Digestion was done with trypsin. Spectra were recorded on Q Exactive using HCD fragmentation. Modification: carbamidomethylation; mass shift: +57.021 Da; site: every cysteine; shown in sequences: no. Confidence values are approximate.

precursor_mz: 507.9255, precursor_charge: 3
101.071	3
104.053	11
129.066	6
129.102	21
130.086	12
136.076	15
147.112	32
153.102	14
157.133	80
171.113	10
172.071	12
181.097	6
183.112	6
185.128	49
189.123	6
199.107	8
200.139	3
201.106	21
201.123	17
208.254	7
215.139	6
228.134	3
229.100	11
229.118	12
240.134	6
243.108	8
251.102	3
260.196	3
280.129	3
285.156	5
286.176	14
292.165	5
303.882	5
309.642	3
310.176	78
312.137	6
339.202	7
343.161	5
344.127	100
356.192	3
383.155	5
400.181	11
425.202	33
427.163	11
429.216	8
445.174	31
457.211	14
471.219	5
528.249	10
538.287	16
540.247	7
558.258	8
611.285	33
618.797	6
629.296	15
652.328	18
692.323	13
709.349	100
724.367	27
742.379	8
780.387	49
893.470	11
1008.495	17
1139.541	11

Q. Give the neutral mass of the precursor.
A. Using (m/z − 1.00728) × 3, the mass is 1520.755 Da.

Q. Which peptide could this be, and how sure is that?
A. ALTPMDLAGNIDYK
Match probability: 99%
Other candidates: none in contention

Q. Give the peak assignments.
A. 101.07 internal AG-CO | 104.05 imm. M | 129.07 internal AG | 129.10 y1-H2O | 130.09 y1-NH3 | 136.08 imm. Y | 147.11 y1 | 157.13 a2 | 171.11 internal TP-CO | 172.07 internal GN | 181.10 internal TP-H2O | 185.13 b2 | 199.11 internal TP | 200.14 internal NI-CO | 201.11 internal PM-CO | 201.12 internal DL-CO | 215.14 internal LT | 228.13 internal NI | 229.10 internal PM | 229.12 internal DL | 243.11 internal AGN | 285.16 internal GNI | 286.18 b3 | 292.17 y2-H2O | 310.18 y2 | 343.16 internal NID | 344.13 internal PMD | 356.19 internal LAGN | 400.18 internal GNID | 425.20 y3 | 445.17 internal TPMD | 457.21 internal PMDL | 528.25 internal PMDLA | 538.29 y4 | 611.29 b6-H2O | 618.80 y11^2+ | 629.30 b6 | 652.33 y5 | 692.32 y6-NH3 | 709.35 y6 | 724.37 b7-H2O | 742.38 b7 | 780.39 y7 | 893.47 y8 | 1008.50 y9 | 1139.54 y10

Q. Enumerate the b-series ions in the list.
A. b2, b3, b6 and b7.

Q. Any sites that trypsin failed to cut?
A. There are none.

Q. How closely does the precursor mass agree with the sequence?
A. Against the calculated m/z of 507.9254, the error is +0.1 ppm.

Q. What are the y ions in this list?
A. y1, y2, y3, y4, y5, y6, y7, y8, y9, y10 and y11.